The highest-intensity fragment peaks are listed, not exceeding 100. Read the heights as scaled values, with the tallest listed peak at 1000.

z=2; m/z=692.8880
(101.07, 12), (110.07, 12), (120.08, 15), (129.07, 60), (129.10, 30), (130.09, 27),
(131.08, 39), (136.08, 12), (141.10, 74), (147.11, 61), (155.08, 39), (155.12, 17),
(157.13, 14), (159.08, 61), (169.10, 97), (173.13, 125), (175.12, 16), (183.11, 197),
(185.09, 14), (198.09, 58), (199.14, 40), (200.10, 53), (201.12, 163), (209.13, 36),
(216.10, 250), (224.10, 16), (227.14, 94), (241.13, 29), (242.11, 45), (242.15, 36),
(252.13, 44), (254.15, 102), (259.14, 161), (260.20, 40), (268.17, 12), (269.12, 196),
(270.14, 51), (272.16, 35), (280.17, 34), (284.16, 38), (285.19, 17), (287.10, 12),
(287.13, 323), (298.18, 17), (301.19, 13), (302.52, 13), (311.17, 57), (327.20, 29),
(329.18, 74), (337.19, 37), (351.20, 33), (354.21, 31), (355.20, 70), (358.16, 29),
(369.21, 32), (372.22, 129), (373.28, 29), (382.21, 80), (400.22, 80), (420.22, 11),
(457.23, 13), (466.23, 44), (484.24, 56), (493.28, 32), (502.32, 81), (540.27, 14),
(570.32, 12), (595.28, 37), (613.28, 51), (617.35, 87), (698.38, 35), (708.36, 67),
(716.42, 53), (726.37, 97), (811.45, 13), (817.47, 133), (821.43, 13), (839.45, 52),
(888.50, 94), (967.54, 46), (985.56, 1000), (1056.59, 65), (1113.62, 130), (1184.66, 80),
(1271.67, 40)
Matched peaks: 147.11 = y1, 260.20 = y2, 373.28 = y3, 502.32 = y4, 617.35 = y5, 716.42 = y6, 817.47 = y7, 888.50 = y8, 985.56 = y9, 493.28 = y9^2, 1056.59 = y10, 1113.62 = y11, 1184.66 = y12, 1271.67 = y13, 201.12 = b2, 272.16 = b3, 329.18 = b4, 400.22 = b5, 129.10 = y1-18, 130.09 = y1-17, 967.54 = y9-18, 183.11 = b2-18, 254.15 = b3-18, 311.17 = b4-18, 382.21 = b5-18, 173.13 = a2, 301.19 = a4, 372.22 = a5, 101.07 = internal AG-28, 129.07 = internal AG, 131.08 = internal SA-28, 141.10 = internal AP-28, 159.08 = internal SA, 169.10 = internal AP, 198.09 = internal SAG-18, 200.10 = internal AGA, 216.10 = internal SAG, 252.13 = internal PAT-18, 270.14 = internal PAT, 287.13 = internal SAGA, 358.16 = internal DEL, 369.21 = internal PATV, 457.23 = internal VDEL, 613.28 = internal PATVDE
Top hit: LSAGAPATVDELLK, 99%
Modified residues: none; Chemical formula: C61H105N15O21; Theoretical neutral mass: 1383.7609 Da; Backbone bonds with an ion: 13 of 13; Precursor neutral mass: 1383.761 Da

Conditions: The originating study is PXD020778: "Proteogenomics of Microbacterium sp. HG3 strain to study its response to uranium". Sampled organism(s): Microbacterium sp. The sample: strain: HG3. Cleaved with trypsin. Spectra from Q Exactive HF.